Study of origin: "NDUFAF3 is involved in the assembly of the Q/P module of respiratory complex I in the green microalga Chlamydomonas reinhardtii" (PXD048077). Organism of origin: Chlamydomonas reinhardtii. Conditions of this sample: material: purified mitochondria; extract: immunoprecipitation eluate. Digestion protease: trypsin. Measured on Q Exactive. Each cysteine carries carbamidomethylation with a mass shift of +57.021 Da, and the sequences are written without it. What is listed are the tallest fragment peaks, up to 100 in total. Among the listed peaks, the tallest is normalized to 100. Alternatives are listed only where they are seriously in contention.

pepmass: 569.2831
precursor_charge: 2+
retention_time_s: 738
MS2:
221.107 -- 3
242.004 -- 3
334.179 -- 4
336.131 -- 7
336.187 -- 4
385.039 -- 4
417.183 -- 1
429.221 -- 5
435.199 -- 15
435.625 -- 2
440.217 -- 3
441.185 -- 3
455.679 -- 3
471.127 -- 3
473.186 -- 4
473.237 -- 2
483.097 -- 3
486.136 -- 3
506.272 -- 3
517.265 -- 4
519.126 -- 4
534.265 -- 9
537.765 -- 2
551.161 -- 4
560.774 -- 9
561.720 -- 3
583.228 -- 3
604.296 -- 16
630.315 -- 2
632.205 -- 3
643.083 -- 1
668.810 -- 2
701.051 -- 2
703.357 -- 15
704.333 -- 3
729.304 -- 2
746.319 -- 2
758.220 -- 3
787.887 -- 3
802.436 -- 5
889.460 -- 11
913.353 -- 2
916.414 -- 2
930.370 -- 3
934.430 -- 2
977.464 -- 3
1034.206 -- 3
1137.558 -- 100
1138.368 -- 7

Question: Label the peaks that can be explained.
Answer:
221.107 → a2+
336.131 → b3+
417.183 → b4-H2O+
435.199 → b4+
506.272 → a5+
517.265 → y5+
534.265 → b5+
560.774 → p-NH3++
604.296 → y6+
703.357 → y7+
704.333 → b7-H2O+
802.436 → y8+
889.460 → y9+
916.414 → b9-H2O+
934.430 → b9+
1137.558 → p+

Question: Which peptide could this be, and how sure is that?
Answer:
  [-17.0265]-QHSVVSTPDGK, almost certain

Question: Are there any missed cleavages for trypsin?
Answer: No site was missed.